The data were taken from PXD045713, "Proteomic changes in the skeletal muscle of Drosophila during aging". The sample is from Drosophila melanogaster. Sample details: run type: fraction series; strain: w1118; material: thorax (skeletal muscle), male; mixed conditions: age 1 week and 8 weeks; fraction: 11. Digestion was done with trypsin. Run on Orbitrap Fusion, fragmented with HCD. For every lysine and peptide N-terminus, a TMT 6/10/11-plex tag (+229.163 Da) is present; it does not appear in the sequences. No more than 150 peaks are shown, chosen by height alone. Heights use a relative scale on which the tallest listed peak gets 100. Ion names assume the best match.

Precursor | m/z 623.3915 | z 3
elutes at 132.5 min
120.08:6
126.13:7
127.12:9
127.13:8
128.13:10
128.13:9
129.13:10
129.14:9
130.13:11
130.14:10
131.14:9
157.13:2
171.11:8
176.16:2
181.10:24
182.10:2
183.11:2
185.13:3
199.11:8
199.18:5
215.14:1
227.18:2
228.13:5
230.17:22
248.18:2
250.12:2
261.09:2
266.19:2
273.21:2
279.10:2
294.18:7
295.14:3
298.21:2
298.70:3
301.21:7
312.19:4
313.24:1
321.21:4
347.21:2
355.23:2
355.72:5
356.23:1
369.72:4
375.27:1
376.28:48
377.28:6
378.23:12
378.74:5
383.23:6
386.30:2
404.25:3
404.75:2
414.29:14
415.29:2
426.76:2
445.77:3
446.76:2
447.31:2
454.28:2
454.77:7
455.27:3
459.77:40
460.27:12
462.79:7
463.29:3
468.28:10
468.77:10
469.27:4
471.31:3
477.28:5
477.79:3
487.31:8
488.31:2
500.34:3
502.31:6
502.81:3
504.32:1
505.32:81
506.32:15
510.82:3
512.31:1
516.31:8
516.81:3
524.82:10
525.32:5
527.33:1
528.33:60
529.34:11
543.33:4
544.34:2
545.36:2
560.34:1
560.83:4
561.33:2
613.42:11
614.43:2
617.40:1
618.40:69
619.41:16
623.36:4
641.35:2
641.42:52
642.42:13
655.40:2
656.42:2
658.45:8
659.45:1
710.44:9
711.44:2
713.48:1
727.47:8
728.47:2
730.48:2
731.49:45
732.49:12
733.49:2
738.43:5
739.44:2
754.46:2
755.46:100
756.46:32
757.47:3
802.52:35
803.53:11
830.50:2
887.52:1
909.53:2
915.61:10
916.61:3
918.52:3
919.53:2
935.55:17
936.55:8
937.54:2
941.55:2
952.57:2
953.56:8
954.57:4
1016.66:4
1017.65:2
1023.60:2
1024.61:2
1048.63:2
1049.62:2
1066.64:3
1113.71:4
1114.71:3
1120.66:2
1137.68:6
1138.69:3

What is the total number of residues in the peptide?
Number of residues: 13.

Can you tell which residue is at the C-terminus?
K (lysine).

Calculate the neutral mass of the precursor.
Using (m/z − 1.00728) × 3, the mass is 1867.153 Da.

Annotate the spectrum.
376.28 = y1 | 505.32 = y2 | 618.40 = y3 | 731.49 = y4 | 802.52 = y5 | 915.61 = y6 | 1016.66 = y7 | 1113.71 = y8 | 301.21 = b1 | 414.29 = b2 | 528.33 = b3 | 641.42 = b4 | 755.46 = b5 | 953.56 = b7 | 1066.64 = b8 | 1137.68 = b9 | 487.31 = y2-H2O | 713.48 = y4-H2O | 738.43 = b5-NH3 | 935.55 = b7-H2O | 1048.63 = b8-H2O | 1049.62 = b8-NH3 | 1120.66 = b9-NH3 | 273.21 = a1 | 386.30 = a2 | 500.34 = a3 | 613.42 = a4 | 727.47 = a5 | 157.13 = internal-LA-CO | 171.11 = internal-PT-CO | 181.10 = internal-PT-H2O | 185.13 = internal-LA | 199.11 = internal-PT | 199.18 = internal-LI-CO | 215.14 = internal-TL | 227.18 = internal-LI | 228.13 = internal-LN | 294.18 = internal-PTL-H2O | 298.21 = internal-LAL | 312.19 = internal-PTL | 383.23 = internal-PTLA | 230.17 = cleaved tag | 126.13 = reporter | 127.12 = reporter | 127.13 = reporter | 128.13 = reporter | 128.13 = reporter | 129.13 = reporter | 129.14 = reporter | 130.13 = reporter | 130.14 = reporter | 131.14 = reporter | 182.10 = internal-PT-H2O isotope | 377.28 = y1 isotope | 415.29 = b2 isotope | 488.31 = y2-H2O isotope | 506.32 = y2 isotope | 529.34 = b3 isotope | 614.43 = a4 isotope | 619.41 = y3 isotope | 642.42 = b4 isotope | 728.47 = a5 isotope | 732.49 = y4 isotope | 733.49 = y4 2nd isotope | 739.44 = b5-NH3 isotope | 756.46 = b5 isotope | 757.47 = b5 2nd isotope | 803.53 = y5 isotope | 916.61 = y6 isotope | 936.55 = b7-H2O isotope | 954.57 = b7 isotope | 1017.65 = y7 isotope | 1114.71 = y8 isotope | 1138.69 = b9 isotope

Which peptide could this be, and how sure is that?
ALNLNPTLALIEK [very high, 99%]

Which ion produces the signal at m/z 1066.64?
m/z: 1066.64 | Ion: b8 | Description: the first 8 residues (ALNLNPTL), charge 1+

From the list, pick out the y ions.
y1, y2, y3, y4, y5, y6, y7 and y8.

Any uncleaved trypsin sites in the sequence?
None present.